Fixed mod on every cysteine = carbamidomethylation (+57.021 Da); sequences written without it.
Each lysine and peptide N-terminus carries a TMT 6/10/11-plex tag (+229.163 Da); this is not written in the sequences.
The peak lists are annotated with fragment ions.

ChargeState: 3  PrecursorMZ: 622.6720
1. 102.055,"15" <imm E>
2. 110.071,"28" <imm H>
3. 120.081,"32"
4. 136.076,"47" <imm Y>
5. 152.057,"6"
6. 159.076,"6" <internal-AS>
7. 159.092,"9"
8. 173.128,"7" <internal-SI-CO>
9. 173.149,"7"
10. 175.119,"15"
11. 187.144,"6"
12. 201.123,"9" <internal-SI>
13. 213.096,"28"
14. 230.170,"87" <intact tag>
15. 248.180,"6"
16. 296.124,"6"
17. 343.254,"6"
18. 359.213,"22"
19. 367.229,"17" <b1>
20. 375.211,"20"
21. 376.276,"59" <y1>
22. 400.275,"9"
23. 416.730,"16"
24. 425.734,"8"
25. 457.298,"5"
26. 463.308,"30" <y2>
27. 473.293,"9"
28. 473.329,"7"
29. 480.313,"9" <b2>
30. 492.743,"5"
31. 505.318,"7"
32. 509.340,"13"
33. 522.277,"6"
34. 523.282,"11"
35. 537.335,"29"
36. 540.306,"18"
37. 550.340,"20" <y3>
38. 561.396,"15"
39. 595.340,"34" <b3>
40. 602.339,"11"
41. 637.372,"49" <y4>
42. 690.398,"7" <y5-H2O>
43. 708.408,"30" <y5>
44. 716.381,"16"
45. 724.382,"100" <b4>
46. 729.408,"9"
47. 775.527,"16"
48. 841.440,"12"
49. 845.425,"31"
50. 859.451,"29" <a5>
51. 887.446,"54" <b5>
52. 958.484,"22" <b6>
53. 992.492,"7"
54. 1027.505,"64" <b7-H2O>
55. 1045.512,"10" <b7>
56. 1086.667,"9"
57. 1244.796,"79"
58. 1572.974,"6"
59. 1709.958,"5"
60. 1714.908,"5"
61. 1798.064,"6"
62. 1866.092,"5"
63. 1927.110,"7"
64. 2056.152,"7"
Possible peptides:
1. HLDEYASIASSSK [99%]
Molecular formula: C76[13C]8H134N18[15N]2O27
Intensity explained: 57%
Bond coverage: 12 of 12
From protein: Lysophosphatidylcholine acyltransferase 2 (LPCAT2, Q7L5N7)
Protein's organism: Homo sapiens
Order not shown by the fragments: none

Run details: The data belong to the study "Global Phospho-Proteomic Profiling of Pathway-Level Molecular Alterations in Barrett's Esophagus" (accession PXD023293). This one is from Homo sapiens. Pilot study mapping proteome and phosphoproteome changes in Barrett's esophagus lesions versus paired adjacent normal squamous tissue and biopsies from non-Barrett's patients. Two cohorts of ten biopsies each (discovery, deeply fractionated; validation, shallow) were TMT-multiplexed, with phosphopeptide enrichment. The sample: material: esophageal biopsy; multiplexed: Barrett's esophagus, paired adjacent normal and non-Barrett's control biopsies. The proteins were cleaved with trypsin. What were the spectra measured on? Q Exactive HF-X. Peaks come from MaxQuant's processed lists, in which most multiply charged fragments are given as 1+.